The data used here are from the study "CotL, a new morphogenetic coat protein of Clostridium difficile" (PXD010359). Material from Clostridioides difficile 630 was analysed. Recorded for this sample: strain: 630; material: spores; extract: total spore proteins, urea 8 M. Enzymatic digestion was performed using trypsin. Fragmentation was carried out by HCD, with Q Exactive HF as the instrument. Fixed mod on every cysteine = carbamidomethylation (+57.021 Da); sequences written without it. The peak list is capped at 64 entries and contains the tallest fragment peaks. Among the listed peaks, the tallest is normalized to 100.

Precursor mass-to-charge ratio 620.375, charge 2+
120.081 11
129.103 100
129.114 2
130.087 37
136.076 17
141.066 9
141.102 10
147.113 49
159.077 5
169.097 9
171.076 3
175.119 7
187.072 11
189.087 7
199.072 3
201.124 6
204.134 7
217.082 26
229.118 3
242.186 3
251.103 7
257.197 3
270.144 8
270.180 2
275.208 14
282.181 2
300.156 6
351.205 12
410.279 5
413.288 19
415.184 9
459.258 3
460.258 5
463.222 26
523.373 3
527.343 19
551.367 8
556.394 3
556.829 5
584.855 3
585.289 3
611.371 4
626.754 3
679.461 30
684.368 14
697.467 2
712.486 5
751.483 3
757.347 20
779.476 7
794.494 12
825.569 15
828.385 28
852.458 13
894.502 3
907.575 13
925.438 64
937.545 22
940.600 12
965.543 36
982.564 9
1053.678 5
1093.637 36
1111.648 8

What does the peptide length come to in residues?
Peptide length = 11 residues.

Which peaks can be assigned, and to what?
147.113 is y1 | 275.208 is y2 | 712.486 is y6 | 825.569 is y7 | 413.288 is y7^2+ | 940.600 is y8 | 1053.678 is y9 | 527.343 is y9^2+ | 584.855 is y10^2+ | 187.072 is b2 | 300.156 is b3 | 415.184 is b4 | 684.368 is b6 | 852.458 is b8 | 965.543 is b9 | 1093.637 is b10 | 129.103 is y1-H2O | 130.087 is y1-NH3 | 257.197 is y2-H2O | 270.180 is y5-NH3^2+ | 159.077 is a2 | 937.545 is a9 | 611.371 is parent-H2O^2+ | 282.181 is internal-PAL | 410.279 is internal-PALK | 129.114 is imm(R)

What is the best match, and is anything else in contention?
* ADLDLRPALKK (99%)

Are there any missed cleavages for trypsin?
Cleavage did not occur after K10; the total is 1.